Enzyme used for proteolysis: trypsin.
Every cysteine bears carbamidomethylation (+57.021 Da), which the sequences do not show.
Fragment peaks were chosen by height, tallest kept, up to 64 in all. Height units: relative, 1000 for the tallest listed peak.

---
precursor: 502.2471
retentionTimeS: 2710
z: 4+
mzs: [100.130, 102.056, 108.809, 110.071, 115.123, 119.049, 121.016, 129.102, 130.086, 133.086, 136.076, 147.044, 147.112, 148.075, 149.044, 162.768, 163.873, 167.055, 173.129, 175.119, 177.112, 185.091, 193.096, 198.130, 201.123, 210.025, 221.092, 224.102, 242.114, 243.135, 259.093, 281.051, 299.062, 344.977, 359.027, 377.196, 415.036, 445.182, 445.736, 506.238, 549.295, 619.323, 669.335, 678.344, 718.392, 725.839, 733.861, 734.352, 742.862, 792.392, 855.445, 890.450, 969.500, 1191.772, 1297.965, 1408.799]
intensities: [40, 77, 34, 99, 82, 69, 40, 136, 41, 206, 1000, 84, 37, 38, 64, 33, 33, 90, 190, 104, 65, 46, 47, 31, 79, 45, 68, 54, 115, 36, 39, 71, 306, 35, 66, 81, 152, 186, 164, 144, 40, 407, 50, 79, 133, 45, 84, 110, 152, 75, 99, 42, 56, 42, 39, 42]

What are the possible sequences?
1. YGTTVEEEKNHVLEMAR, 0.99

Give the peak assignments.
175.12  y(1)
377.20  y(3)
506.24  y(4)
619.32  y(5)
718.39  y(6)
855.45  y(7)
969.50  y(8)
549.30  y(9)++
678.34  y(11)++
742.86  y(12)++
792.39  y(13)++
221.09  b(2)
669.34  y(11)-H2O++
733.86  y(12)-H2O++
734.35  y(12)-NH3++
193.10  a(2)
173.13  internal-TV-CO
201.12  internal-TV
243.14  internal-LE
259.09  internal-EE
102.06  Imm-E
110.07  Imm-H
136.08  Imm-Y

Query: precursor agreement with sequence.
Since the calculated m/z is 502.2466, the error works out to +0.9 ppm.

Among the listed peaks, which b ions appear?
b2.

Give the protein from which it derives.
Teneurin-1 (Tenm1, Q9WTS4, Mus musculus), residues 2641 to 2657; it is shared, with other genes numbering 1.